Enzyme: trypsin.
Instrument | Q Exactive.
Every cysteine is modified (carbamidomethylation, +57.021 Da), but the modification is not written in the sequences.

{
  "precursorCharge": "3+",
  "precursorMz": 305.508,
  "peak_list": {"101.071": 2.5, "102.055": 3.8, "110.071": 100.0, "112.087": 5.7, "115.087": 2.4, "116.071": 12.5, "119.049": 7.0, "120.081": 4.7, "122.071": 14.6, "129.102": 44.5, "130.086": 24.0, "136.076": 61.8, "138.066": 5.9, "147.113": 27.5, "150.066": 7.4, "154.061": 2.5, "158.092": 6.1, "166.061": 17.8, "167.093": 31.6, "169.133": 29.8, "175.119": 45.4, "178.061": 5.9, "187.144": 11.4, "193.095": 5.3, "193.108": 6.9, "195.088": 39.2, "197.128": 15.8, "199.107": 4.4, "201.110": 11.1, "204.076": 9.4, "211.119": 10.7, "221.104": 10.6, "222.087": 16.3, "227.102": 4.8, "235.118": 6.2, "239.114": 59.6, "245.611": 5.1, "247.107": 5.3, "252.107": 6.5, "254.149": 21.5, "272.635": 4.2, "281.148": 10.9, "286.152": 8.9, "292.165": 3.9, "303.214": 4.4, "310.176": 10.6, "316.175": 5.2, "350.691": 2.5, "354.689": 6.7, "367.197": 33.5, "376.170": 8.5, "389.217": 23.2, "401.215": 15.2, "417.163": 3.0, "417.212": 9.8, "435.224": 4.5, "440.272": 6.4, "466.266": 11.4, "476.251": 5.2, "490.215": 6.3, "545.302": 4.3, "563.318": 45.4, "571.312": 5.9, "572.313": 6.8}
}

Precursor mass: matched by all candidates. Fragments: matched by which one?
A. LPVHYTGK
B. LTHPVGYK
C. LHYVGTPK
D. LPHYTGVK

Choose B, LTHPVGYK. b and y ions matched to peaks: 2 for A, 7 for B, 2 for C and 2 for D.

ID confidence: almost certain
Peak identities: imm(H) at 110.071, y1-H2O at 129.102, y1-NH3 at 130.086, imm(Y) at 136.076, y1 at 147.113, a2 at 187.144, b2-H2O at 197.128, int PVG at 254.149, y2-H2O at 292.165, y2 at 310.176, y6(2+) at 350.691, y3 at 367.197, y7(2+) at 401.215, int PVGY at 417.212, y4 at 466.266, y5 at 563.318